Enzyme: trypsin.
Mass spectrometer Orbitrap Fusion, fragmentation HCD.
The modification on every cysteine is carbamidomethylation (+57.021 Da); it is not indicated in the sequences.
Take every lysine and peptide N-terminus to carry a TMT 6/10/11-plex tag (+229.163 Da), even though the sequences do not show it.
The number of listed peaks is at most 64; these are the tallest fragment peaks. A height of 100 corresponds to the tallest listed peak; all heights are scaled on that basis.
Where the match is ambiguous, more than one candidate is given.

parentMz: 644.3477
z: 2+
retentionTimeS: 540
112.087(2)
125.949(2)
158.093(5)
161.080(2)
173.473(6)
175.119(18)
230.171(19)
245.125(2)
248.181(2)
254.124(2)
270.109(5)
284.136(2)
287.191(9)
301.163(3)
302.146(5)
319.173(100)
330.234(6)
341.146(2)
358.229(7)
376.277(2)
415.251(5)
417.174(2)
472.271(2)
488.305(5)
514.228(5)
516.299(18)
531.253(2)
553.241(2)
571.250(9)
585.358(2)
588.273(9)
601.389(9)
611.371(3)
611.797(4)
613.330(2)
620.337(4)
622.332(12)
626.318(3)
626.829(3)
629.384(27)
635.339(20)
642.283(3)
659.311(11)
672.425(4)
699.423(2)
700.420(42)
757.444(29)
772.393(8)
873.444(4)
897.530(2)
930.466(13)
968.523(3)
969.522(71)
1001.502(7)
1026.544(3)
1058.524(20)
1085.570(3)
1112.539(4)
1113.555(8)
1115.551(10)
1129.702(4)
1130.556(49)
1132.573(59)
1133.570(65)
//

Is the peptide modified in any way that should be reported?
No.

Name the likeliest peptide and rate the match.
#1 GAGTLAGPDGSR (99%)

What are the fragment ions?
m/z 112.087: immonium R-NH3
m/z 158.093: y1-NH3
m/z 175.119: y1
m/z 230.171: tag ion
m/z 245.125: y2-NH3
m/z 270.109: internal GPD
m/z 287.191: b1
m/z 301.163: y3-H2O
m/z 302.146: y3-NH3
m/z 319.173: y3
m/z 330.234: a2
m/z 341.146: internal AGPD
m/z 358.229: b2
m/z 415.251: b3
m/z 417.174: y4-NH3
m/z 488.305: a4
m/z 514.228: y5-NH3
m/z 516.299: b4
m/z 531.253: y5
m/z 571.250: y6-NH3
m/z 588.273: y6
m/z 601.389: a5
m/z 611.371: b5-H2O
m/z 629.384: b5
m/z 635.339: precursor-H2O^2
m/z 642.283: y7-NH3
m/z 659.311: y7
m/z 672.425: a6
m/z 700.420: b6
m/z 757.444: b7
m/z 772.393: y8
m/z 873.444: y9
m/z 930.466: y10
m/z 969.522: b9
m/z 1001.502: y11
m/z 1026.544: b10

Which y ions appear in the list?
y1, y3, y5, y6, y7, y8, y9, y10 and y11.

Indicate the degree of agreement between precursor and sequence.
Using the theoretical m/z of 644.3464, one obtains an error of +2.1 ppm.

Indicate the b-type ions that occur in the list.
b1, b2, b3, b4, b5, b6, b7, b9 and b10.

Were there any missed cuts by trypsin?
Missed cleavages: none.